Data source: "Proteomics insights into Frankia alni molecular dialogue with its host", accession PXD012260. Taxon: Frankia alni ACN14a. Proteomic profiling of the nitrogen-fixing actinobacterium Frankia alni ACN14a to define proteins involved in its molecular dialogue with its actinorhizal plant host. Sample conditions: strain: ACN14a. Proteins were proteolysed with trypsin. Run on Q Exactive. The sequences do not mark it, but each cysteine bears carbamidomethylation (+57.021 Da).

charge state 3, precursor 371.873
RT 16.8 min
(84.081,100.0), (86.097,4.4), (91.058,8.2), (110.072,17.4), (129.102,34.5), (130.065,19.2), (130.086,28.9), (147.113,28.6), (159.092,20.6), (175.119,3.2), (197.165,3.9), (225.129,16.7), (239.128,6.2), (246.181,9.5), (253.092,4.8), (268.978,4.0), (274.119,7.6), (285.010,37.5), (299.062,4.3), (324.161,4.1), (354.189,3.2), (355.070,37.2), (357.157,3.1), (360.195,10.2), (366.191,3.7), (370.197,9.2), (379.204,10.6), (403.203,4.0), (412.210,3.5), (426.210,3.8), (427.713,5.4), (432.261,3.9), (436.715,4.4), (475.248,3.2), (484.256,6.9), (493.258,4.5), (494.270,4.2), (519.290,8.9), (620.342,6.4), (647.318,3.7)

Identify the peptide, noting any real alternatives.
#1 KLDHTSWVK (near certain)

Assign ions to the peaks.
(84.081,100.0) Imm-K-17, (86.097,4.4) Imm-L/I, (91.058,8.2) unknown, (110.072,17.4) Imm-H, (129.102,34.5) y1-18, (130.065,19.2) unknown, (130.086,28.9) y1-17, (147.113,28.6) y1, (159.092,20.6) Imm-W, (175.119,3.2) unknown, (197.165,3.9) unknown, (225.129,16.7) unknown, (239.128,6.2) b4-17^2+, (246.181,9.5) y2, (253.092,4.8) unknown, (268.978,4.0) unknown, (274.119,7.6) unknown, (285.010,37.5) unknown, (299.062,4.3) unknown, (324.161,4.1) unknown, (354.189,3.2) unknown, (355.070,37.2) unknown, (357.157,3.1) unknown, (360.195,10.2) unknown, (366.191,3.7) precursor-17^3+, (370.197,9.2) y6-18^2+, (379.204,10.6) y6^2+, (403.203,4.0) unknown, (412.210,3.5) unknown, (426.210,3.8) b7-17^2+, (427.713,5.4) y7-18^2+, (432.261,3.9) y3, (436.715,4.4) y7^2+, (475.248,3.2) b8-18^2+, (484.256,6.9) b8^2+, (493.258,4.5) y8^2+, (494.270,4.2) b4, (519.290,8.9) y4, (620.342,6.4) y5, (647.318,3.7) unknown

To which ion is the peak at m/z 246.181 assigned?
m/z 246.181, ion y2, the last 2 residues (VK), charge 1+.

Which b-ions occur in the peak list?
b4 and b8.

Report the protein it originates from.
Cytochrome bc1 complex Rieske iron-sulfur subunit (qcrA, Q0RFJ3), residues 248 to 256.